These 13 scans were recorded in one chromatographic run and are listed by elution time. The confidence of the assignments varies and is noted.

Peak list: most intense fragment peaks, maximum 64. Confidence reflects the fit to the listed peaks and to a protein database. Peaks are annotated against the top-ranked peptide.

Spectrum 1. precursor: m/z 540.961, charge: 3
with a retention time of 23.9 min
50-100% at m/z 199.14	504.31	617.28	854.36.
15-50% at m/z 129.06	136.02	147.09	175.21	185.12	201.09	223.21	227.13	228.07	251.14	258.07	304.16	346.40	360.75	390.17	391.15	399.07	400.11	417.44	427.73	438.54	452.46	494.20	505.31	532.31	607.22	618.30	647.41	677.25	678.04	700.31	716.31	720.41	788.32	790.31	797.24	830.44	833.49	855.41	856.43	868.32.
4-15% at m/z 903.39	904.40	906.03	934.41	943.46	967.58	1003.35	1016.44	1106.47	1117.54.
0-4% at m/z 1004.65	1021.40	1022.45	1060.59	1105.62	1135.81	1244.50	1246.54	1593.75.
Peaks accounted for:
Y immonium: 136.02
y1: 175.21
b2: 258.07
y2: 304.16
y3: 391.15
b7++: 452.46
y4: 504.31
y4 iso1: 505.31
y5: 617.28
y5 iso1: 618.30
y6: 716.31
b7: 904.40
b8: 1003.35
y9: 1105.62
Candidates: {"KEKEPEYVLLSER with an M+1 precursor": "99%"}
Modified residues: none; Molecular formula: C72H118N18O24; Matched intensity: 29%; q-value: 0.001

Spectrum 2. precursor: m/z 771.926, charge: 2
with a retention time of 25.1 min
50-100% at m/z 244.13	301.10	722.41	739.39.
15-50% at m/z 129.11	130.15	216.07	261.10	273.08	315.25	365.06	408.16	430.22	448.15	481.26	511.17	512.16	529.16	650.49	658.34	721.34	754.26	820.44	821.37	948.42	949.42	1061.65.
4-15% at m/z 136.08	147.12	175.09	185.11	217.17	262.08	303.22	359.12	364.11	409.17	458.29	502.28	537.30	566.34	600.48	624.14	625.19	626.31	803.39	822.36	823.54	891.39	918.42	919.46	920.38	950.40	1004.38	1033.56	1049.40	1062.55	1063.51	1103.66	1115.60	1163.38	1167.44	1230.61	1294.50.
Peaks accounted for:
Y immonium: 136.08
y1: 175.09
y3: 303.22
b4: 481.26
y5: 537.30
a5: 566.34
y12++: 650.49
y7: 721.34
b6: 722.41
y8: 820.44
b7: 821.37
b7 iso1: 822.36
b8: 918.42
y9: 948.42
y9 iso1: 949.42
y10: 1061.65
y10 iso1: 1062.55
Candidates: {"LETHIKVPSYAAGR with an M+1 precursor": "99%"}
Modified residues: none; Molecular formula: C69H112N20O20; Matched intensity: 31%; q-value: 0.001

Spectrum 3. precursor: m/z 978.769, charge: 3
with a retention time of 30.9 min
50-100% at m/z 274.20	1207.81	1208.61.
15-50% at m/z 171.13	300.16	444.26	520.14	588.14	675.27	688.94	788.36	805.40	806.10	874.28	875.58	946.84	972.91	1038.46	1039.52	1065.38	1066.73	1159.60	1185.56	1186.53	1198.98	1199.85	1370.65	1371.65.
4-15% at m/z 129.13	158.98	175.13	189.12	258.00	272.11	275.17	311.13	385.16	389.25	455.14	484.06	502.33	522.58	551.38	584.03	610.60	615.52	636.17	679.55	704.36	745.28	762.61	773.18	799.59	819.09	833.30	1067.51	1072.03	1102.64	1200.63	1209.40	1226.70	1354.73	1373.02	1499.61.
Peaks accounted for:
b2-H2O: 171.13
y1: 175.13
b2: 189.12
y2: 274.20
y3: 389.25
b5: 520.14
y5: 588.14
y6: 675.27
y20+++ or b14-H2O++: 773.18
y7: 788.36
y21+++: 805.40
y14++: 819.09
y8: 875.58
y9: 1038.46
y18++: 1066.73
y10: 1185.56
y21++: 1207.81
y12: 1370.65
y12 iso1: 1371.65
y24++: 1373.02
y13: 1499.61
Candidates: {"TSESDPGQHTEQHEGQFYSLSAQDVR with an M+1 precursor": "95%"}
Modified residues: none; Molecular formula: C122H181N37O48; Matched intensity: 44%; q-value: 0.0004; From protein: Small ribosomal subunit protein mS29 (dap3.L, A0A8J1LJV2); Location: 48-73; Species: Xenopus laevis

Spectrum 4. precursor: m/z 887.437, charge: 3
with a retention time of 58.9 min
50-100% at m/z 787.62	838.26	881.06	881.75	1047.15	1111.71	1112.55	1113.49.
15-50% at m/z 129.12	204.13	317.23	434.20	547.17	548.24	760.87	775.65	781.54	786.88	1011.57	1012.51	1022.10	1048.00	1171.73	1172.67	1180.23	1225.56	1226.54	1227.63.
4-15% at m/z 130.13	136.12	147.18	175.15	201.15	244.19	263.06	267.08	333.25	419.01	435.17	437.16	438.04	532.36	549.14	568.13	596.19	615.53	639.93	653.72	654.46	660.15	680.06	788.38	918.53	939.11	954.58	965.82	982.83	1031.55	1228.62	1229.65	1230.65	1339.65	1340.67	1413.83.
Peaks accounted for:
y1-H2O: 129.12
y1: 147.18
b2: 201.15
y2: 204.13
y3: 317.23
b4: 437.16
y11++: 653.72
y13++: 760.87
y7 or b20+++: 781.54
b22+++: 838.26
parent-H2O+++: 881.06
y16++: 918.53
y17++: 1011.57
y18++: 1047.15
y19++: 1111.71
b20++: 1171.73
y20++: 1180.23
Candidates: {"EAVHEAWAEDVDRRVNFAMDIGK with an M+2 precursor": "90%"}
Modified residues: none; Molecular formula: C115H176N34O37S; Matched intensity: 39%; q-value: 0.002; From protein: Pyruvate kinase (pkm.L, Q7ZY25); Location: 472-494; Species: Xenopus laevis

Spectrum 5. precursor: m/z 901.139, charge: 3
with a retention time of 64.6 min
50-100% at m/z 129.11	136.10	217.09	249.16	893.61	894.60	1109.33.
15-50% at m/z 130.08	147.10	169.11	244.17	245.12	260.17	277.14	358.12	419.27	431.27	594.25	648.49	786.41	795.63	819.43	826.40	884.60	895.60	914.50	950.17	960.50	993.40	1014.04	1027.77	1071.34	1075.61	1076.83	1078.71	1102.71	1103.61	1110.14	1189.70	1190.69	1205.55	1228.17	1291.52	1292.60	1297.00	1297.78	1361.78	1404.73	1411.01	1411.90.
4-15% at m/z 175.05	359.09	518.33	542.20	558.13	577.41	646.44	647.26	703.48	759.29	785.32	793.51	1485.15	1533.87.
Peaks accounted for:
y1-H2O: 129.11
y1: 147.10
a2: 217.09
b2: 245.12
y4: 419.27
b4: 431.27
y5: 518.33
y12++: 646.44
b12++: 648.49
y14++: 759.29
y22+++: 795.63
y23+++: 819.43
y17-H2O++: 884.60
y17++: 893.61
b8: 914.50
y18++: 950.17
y9: 960.50
y19++: 1014.04
y10: 1075.61
y20++: 1078.71
y23++: 1228.17
y12: 1291.52
y12 iso1: 1292.60
y13: 1404.73
Candidates: {"LMADLEKLPGNLLSEDGKQEVSGQK with an M+2 precursor": "99%"}
Modified residues: none; Molecular formula: C115H195N31O41S; Matched intensity: 40%; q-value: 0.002; From protein: Cell division cycle-associated protein 7 isoform X1 (XB5882685.L, A0A8J0U8Q3); Location: 151-175; Species: Xenopus laevis

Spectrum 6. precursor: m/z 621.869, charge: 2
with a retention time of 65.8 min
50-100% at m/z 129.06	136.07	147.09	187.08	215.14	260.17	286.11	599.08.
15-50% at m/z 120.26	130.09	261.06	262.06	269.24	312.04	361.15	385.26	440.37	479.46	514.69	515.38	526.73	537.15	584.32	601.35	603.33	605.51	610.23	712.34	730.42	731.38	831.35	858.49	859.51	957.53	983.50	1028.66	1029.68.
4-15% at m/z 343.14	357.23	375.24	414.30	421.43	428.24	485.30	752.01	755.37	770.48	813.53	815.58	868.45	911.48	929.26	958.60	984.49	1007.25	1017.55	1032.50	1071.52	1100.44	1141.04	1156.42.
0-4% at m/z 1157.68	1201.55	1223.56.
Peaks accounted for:
y1-H2O: 129.06
y1: 147.09
a2: 187.08
b2: 215.14
y2: 260.17
b3: 286.11
a4 or y3-H2O: 357.23
y3: 375.24
b4: 385.26
y8++: 479.46
a5: 485.30
y5-NH3: 584.32
y5: 601.35
y6: 730.42
y6 iso1: 731.38
b7: 755.37
y7: 858.49
y7 iso1: 859.51
b8: 868.45
y8: 957.53
y8 iso1: 958.60
b9: 983.50
y9: 1028.66
y9 iso1: 1029.68
Candidates: {"DVAVKELLDLK": "99%"}
Modified residues: none; Molecular formula: C56H99N13O18; Matched intensity: 53%; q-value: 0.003; From protein: Bifunctional glutamate/proline--tRNA ligase (eprs1.L, A0A8J1KP01); Location: 1202-1212; Species: Xenopus laevis

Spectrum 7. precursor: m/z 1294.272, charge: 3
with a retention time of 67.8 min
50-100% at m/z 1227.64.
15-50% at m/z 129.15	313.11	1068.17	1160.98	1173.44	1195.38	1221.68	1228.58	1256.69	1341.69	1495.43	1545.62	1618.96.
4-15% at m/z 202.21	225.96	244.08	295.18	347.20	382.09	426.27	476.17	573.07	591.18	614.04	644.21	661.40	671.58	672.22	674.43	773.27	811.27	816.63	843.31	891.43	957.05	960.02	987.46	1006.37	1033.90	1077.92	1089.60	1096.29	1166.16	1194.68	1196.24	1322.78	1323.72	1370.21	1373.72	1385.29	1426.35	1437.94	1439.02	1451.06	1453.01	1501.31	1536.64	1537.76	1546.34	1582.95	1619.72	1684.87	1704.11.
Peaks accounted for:
y1-H2O: 129.15
y3: 347.20
y4: 476.17
b6: 644.21
y6: 661.40
y12++: 671.58
y8: 891.43
b9-H2O: 987.46
y9: 1006.37
y30+++: 1166.16
y32-H2O+++ or y32-NH3+++: 1221.68
y32+++ or y11-NH3: 1227.64
y22-H2O++ or y33+++: 1256.69
y12: 1341.69
y24++: 1373.72
b25++ or y25++: 1437.94
b26++: 1495.43
y14 or b27++: 1545.62
y28++: 1618.96
Candidates: {"ISPSQMFTLETDKYSQFDESGFPTHDTEGKELSK with an M+1 precursor": "90%"}
Modified residues: none; Molecular formula: C170H255N41O61S; Matched intensity: 46%; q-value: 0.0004

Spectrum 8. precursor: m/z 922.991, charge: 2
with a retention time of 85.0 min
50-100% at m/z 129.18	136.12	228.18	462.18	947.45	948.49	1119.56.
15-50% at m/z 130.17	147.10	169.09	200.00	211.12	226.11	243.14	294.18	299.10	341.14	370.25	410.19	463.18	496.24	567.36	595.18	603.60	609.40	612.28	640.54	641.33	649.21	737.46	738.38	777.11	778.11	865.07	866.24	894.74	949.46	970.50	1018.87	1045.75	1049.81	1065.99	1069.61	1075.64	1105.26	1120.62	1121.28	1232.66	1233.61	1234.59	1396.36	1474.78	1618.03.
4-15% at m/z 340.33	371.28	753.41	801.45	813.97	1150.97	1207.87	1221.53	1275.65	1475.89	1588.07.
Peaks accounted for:
y1-H2O: 129.18
y1: 147.10
a2: 200.00
b2-NH3: 211.12
b2: 228.18
y2: 294.18
b3: 299.10
b4: 370.25
y4: 462.18
y4 iso1: 463.18
b6-NH3: 595.18
y5: 609.40
b6: 612.28
y7: 737.46
y9: 947.45
y9 iso1: 948.49
y11: 1119.56
y11 iso1: 1120.62
y12: 1232.66
y14: 1474.78
y14 iso1: 1475.89
Candidates: {"VQAANQLGDPLGAFPAFK with an M+1 precursor": "99%"}
Modified residues: none; Molecular formula: C85H130N22O24; Matched intensity: 48%; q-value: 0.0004; From protein: N-alpha-acetyltransferase 40 (naa40.S, A0A8J0V594); Location: 29-46; Species: Xenopus laevis

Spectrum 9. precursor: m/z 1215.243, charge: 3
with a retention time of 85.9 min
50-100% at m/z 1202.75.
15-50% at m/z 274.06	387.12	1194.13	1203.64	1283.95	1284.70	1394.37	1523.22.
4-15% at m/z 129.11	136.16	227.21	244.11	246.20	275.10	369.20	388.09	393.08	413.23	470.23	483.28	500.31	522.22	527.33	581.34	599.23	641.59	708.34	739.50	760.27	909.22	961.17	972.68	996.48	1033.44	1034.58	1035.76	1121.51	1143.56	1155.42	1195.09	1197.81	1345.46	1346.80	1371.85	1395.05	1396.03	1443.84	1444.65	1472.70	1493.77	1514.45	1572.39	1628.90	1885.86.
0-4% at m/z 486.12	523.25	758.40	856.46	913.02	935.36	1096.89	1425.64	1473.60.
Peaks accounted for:
Y immonium: 136.16
y2-H2O: 244.11
a2: 246.20
b2: 274.06
b3-H2O: 369.20
b3: 387.12
b3 iso1: 388.09
b4: 500.31
y4: 522.22
b5-H2O: 581.34
b5: 599.23
y6: 708.34
b8: 856.46
y20-H2O++: 1096.89
y11: 1121.51
y22-H2O++: 1194.13
y22++: 1202.75
y23++: 1284.70
y25++: 1394.37
y27++: 1472.70
y28++: 1523.22
Candidates: {"SWILVTGVGYYPPSQTHQYSEESPGGN[+0.9840]ADFLSR": "60%", "SWILVTGVGYYPPSQTHQYSEESPGGNADFLSR with an M+1 precursor": "25%"}
Deamidation and a 13C precursor both add about 1 Da.
From protein: Epimerase family protein SDR39U1 (XELAEV_18010298mg, A0A974DTY2); Location: 102-134; Species: Xenopus laevis

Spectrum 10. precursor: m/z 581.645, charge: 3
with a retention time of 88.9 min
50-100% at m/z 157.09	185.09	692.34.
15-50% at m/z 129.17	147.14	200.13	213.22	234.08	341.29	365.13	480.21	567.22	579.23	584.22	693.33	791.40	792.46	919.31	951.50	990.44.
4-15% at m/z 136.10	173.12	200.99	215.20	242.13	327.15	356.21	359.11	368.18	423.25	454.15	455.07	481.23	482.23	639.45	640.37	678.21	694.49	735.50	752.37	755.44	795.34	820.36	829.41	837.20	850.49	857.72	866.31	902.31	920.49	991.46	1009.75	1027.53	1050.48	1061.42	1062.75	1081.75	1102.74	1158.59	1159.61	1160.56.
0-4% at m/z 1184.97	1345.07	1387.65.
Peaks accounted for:
y1-H2O: 129.17
y1: 147.14
a2: 157.09
b2: 185.09
y2: 234.08
b3: 242.13
b7++: 341.29
y3: 365.13
y4: 480.21
y4 iso1: 481.23
b6-NH3: 567.22
y5: 579.23
b6: 584.22
y6: 692.34
y6 iso1: 693.33
b8: 752.37
y7: 791.40
y8: 919.31
y8 iso1: 920.49
b10: 951.50
y9: 990.44
y9 iso1: 991.46
b11: 1050.48
y10: 1061.42
y11: 1158.59
y13: 1387.65
Candidates: {"AIGIDNPAAQVLVDMSK with an M+1 precursor": "99%"}
Modified residues: none; Molecular formula: C75H128N20O25S; Matched intensity: 64%; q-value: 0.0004; From protein: T-complex protein 1 subunit beta (cct2.L, A0A1L8GYM0); Location: 73-89; Species: Xenopus laevis

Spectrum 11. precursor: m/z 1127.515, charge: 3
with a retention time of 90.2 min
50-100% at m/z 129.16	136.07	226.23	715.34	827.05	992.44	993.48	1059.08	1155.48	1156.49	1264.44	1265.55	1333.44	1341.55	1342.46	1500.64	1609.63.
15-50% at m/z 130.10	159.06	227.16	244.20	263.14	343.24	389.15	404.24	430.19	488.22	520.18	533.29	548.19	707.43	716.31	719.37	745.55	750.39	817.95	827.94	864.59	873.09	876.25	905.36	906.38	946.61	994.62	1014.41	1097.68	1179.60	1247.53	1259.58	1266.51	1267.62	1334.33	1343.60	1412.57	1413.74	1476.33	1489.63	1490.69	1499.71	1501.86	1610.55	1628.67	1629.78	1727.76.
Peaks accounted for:
Y immonium: 136.07
W immonium: 159.06
b5++ or b2: 244.20
b3: 343.24
y3: 404.24
b4: 430.19
y4: 533.29
b7: 715.34
b7 iso1: 716.31
y5: 719.37
b14++: 745.55
y11++: 750.39
b15++: 827.05
y13++: 864.59
b16++: 876.25
y6: 905.36
y6 iso1: 906.38
y7: 992.44
b10: 1014.41
y8: 1155.48
b12-NH3: 1247.53
b12: 1264.44
b12 iso1: 1265.55
y21++: 1333.44
y9: 1341.55
y10: 1412.57
y10 iso1: 1413.74
b14: 1489.63
b14 iso1: 1490.69
y11: 1499.71
y12: 1628.67
y13: 1727.76
Candidates: {"KDVSGPMPDSYSPQYVESAWYSWWEKEK with an M+1 precursor": "98%"}
Modified residues: none; Molecular formula: C156H215N35O48S; Matched intensity: 50%; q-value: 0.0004

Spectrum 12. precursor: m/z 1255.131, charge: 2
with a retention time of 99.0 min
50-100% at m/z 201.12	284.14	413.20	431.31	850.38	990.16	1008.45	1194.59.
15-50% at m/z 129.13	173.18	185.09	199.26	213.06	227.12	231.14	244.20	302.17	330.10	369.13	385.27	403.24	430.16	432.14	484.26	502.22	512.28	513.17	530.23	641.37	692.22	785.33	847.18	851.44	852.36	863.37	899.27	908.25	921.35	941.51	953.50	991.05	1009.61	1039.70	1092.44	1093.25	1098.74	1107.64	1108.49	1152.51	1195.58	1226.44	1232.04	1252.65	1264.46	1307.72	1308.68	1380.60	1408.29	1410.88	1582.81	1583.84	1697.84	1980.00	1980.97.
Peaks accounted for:
y1-H2O: 129.13
a2: 173.18
b2: 201.12
b3-H2O: 284.14
b3: 302.17
a4 or y4-NH3: 403.24
b4-H2O: 413.20
b4: 431.31
b4 iso1: 432.14
a5: 502.22
b5-H2O: 512.28
b5: 530.23
y8: 850.38
y8 iso1: 851.44
y9: 921.35
y19++: 941.51
y20++: 990.16
y10: 1008.45
y10 iso1: 1009.61
y21++: 1039.70
y11: 1107.64
y11 iso1: 1108.49
y12: 1194.59
y12 iso1: 1195.58
y13: 1307.72
y13 iso1: 1308.68
y16: 1582.81
Candidates: {"TVTEVPADIGSMLSVSAPEFGTTAK with an M+1 precursor": "99%"}
Modified residues: none; Molecular formula: C109H178N26O39S; Matched intensity: 55%; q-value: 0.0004; From protein: protein PRRC2C isoform X1 (prrc2c.L, A0A8J0UXG1); Location: 2016-2040; Species: Xenopus laevis

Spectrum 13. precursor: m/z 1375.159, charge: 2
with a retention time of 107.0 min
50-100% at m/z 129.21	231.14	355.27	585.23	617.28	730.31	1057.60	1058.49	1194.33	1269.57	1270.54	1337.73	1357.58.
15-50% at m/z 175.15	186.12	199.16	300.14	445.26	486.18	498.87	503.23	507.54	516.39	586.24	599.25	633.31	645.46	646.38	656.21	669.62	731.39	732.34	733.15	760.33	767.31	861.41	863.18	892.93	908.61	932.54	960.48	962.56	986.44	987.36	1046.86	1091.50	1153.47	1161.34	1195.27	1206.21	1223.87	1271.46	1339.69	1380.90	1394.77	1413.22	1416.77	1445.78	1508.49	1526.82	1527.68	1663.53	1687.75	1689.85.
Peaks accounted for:
y1-H2O: 129.21
b2: 231.14
y4: 445.26
y5: 516.39
y6: 645.46
y6 iso1: 646.38
y7: 760.33
b8-H2O: 960.48
y9: 986.44
y9 iso1: 987.36
y10: 1057.60
b9: 1091.50
y22++: 1194.33
y12: 1269.57
y12 iso1: 1270.54
y13-NH3: 1339.69
y15: 1526.82
Candidates: {"MVMPAWFDLMGLSPDAPEDEAGIKK with an M+1 precursor": "99%"}
Modified residues: none; Molecular formula: C123H190N28O37S3; Matched intensity: 31%; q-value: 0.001

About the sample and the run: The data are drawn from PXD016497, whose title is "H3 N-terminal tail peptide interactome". Species: Xenopus laevis. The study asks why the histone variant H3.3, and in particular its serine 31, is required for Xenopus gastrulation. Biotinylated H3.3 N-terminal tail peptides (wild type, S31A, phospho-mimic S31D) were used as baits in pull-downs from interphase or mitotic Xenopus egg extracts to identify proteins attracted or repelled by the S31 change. Experimental condition: material: egg extract; extract: biotinylated H3.3 N-terminal tail peptide pull-down, streptavidin beads. Digestion enzyme: trypsin. MS/MS on Orbitrap Fusion, fragmentation by HCD. Fragment masses are of low resolution, good to about 0.5 m/z.